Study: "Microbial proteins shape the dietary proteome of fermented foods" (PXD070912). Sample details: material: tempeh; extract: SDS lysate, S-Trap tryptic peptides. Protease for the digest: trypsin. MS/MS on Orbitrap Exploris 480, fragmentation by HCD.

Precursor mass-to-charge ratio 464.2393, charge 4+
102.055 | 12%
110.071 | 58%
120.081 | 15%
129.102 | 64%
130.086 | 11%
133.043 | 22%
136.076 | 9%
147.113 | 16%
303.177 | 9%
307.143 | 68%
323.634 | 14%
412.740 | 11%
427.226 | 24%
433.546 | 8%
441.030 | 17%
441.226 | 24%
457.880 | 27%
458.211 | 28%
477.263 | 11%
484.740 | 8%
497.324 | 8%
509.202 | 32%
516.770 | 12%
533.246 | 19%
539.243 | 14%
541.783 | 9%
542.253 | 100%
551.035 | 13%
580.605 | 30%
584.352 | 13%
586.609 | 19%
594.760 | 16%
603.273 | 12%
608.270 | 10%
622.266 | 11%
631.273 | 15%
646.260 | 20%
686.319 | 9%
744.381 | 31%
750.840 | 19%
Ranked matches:
1. LHVTVVQEEEEETRR: possible
Peak labels: 102.06 (immonium E); 110.07 (immonium H); 539.24 (y8++); 594.76 (y9-NH3++); 603.27 (y9++)